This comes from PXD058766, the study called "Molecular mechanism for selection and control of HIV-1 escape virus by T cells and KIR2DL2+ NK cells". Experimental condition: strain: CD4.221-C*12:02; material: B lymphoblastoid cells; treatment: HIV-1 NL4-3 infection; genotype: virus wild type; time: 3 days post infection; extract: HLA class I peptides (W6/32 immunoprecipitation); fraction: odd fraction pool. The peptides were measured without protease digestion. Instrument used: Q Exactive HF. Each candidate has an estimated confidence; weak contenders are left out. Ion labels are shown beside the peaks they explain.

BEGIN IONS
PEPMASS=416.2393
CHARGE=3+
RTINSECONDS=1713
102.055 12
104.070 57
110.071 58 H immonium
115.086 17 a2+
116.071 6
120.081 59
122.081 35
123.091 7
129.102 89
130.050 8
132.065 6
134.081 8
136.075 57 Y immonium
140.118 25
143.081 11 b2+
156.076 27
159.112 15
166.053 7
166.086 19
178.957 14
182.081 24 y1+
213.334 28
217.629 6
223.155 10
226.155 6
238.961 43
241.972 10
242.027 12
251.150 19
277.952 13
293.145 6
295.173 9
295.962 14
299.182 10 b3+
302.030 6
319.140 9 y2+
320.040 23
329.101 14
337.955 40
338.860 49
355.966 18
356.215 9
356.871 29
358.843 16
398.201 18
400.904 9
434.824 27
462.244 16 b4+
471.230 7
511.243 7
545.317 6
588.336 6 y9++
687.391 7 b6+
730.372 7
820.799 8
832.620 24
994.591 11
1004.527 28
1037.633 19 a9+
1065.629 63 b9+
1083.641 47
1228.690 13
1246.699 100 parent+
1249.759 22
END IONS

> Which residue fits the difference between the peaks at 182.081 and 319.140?
They sit 137.059 apart, and that matches histidine (H) (residue mass 137.059).

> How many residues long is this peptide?
The peptide has 10 residues.

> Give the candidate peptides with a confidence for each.
AARYPKKIHY (high, 99%)

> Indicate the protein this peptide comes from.
Calcineurin-binding protein cabin-1 (CABIN1, Q9Y6J0, Homo sapiens), residues 1241 to 1250.

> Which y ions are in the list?
y1, y2 and y9.